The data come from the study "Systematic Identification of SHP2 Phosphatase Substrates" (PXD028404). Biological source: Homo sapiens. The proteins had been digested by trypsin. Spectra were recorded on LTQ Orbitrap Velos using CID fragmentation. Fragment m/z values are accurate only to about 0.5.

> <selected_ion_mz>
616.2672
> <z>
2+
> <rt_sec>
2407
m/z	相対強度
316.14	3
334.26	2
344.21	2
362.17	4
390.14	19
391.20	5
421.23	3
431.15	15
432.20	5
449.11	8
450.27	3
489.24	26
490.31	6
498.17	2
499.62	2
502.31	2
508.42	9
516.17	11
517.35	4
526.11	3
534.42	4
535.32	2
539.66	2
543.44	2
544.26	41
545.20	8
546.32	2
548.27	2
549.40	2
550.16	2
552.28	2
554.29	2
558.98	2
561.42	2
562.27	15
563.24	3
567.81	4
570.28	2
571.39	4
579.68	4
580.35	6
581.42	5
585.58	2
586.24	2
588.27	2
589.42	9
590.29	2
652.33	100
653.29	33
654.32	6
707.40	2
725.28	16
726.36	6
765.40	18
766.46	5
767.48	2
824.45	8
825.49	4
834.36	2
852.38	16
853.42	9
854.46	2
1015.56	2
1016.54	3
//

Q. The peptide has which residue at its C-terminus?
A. K, that is, lysine.

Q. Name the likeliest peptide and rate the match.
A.
  ESYSIYVY[Phospho]K (secure, 99%)

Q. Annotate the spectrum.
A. 362.17 = b3-H2O, 390.14 = y2, 391.20 = y2 iso1, 449.11 = b4-H2O, 450.27 = b4-H2O iso1, 489.24 = y3, 490.31 = y3 iso1, 508.42 = y7^2+, 562.27 = b5-H2O, 563.24 = b5-H2O iso1, 580.35 = b5, 652.33 = y4, 653.29 = y4 iso1, 725.28 = b6-H2O, 726.36 = b6-H2O iso1, 765.40 = y5, 766.46 = y5 iso1, 824.45 = b7-H2O, 825.49 = b7-H2O iso1, 852.38 = y6, 853.42 = y6 iso1